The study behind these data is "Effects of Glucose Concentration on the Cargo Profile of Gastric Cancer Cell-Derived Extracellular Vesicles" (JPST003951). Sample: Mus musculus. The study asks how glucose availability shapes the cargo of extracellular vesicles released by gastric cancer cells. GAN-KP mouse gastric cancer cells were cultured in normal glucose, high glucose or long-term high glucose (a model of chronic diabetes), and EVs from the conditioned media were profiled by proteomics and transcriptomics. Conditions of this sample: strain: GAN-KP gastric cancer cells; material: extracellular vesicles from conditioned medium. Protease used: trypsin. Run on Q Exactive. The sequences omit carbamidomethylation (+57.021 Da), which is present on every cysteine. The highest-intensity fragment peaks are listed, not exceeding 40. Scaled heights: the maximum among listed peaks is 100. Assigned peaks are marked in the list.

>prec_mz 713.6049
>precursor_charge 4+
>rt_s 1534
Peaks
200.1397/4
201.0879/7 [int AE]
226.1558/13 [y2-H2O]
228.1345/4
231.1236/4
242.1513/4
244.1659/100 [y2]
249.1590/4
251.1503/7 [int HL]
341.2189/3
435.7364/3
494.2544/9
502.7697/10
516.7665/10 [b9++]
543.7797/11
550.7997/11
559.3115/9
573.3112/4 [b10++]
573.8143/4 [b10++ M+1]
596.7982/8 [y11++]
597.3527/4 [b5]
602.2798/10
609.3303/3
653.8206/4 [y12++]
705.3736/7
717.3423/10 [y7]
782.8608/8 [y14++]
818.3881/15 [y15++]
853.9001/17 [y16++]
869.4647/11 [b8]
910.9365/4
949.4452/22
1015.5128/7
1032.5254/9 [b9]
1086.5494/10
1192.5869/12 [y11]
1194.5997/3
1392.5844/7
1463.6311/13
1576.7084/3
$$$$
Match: FKHLATGNYLAAEENPSYKGDVSDPK (90%)
Modified residues: none
Formula: C127H191N33O42
Calculated monoisotopic mass: 2850.3824 Da
Bond coverage: 10 of 25
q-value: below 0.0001
From protein: Inositol 1,4,5-trisphosphate-gated calcium channel ITPR3 (Itpr3, P70227)
Protein positions: 306-331
Species: Mus musculus
Neutral mass: 2850.390 Da
Order taken from the database: F1-A5, T6-N8, P16-K19, G20-D24, P25-K26